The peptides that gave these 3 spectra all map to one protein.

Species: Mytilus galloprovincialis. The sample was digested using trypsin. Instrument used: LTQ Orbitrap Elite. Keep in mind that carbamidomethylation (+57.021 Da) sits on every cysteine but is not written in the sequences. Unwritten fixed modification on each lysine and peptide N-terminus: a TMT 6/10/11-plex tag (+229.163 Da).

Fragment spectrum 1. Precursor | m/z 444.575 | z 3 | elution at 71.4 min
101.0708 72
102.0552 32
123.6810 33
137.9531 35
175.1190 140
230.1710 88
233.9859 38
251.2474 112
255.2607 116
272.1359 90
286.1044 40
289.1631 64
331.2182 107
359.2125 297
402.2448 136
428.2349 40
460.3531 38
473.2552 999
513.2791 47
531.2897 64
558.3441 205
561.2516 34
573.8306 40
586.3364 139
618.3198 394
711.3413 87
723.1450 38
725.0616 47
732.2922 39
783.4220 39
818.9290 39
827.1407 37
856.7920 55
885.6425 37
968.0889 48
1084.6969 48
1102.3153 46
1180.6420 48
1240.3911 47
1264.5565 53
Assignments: y1 +R (175.1190); y2 +N (289.1631); y3 +I (402.2448); y4 +E (531.2897); y5 +S (618.3198); b1 +E (359.2125); b2 +N (473.2552); b3 +L (586.3364); y2-NH3 (272.1359); y4-H2O (513.2791); b5-H2O (783.4220); a1 (331.2182); a3 (558.3441); Q immonium (101.0708); E immonium (102.0552); cleaved tag (230.1710)
Candidate: ENLQSEINR
Est. probability: 99%

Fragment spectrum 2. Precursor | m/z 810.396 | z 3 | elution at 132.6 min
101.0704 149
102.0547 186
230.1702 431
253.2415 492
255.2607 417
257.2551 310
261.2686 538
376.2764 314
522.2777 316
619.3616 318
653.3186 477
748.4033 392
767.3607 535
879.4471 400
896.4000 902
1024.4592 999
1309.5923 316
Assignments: y1 +K (376.2764); y3 +NE (619.3616); y4 +E (748.4033); y5 +M (879.4471); b2 +YE (522.2777); b3 +M (653.3186); b4 +N (767.3607); b5 +E (896.4000); b6 +Q (1024.4592); b9 +VEG (1309.5923); Q immonium (101.0704); E immonium (102.0547); cleaved tag (230.1702)
Candidate: YEMNEQVEGLQMENEK
Est. probability: 99%

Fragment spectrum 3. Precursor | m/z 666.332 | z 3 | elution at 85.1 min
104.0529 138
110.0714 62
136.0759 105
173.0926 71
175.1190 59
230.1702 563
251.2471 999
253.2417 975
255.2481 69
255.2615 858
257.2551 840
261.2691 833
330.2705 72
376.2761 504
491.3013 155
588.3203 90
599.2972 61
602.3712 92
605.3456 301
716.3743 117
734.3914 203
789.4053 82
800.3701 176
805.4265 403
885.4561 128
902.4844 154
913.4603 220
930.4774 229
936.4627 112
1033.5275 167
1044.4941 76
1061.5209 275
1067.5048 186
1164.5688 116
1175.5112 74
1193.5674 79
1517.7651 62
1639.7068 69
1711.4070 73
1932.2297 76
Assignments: y1 +K (376.2761); y2 +D (491.3013); y3 +N (605.3456); y4 +E (734.3914); y5 +A (805.4265); y6 +M (936.4627); y7 +M (1067.5048); b6 (930.4774); b7 +M (1061.5209); y4-H2O (716.3743); b3-NH3 (599.2972); b5-NH3 (800.3701); b6-NH3 (913.4603); b7-NH3 (1044.4941); a3 (588.3203); a6 (902.4844); a7 (1033.5275); M immonium (104.0529); cleaved tag (230.1702)
Candidate: DRDNSLMMAENDK
Est. probability: 99%

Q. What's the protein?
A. Rootletin (MGAL_10B030738, A0A8B6DTX0).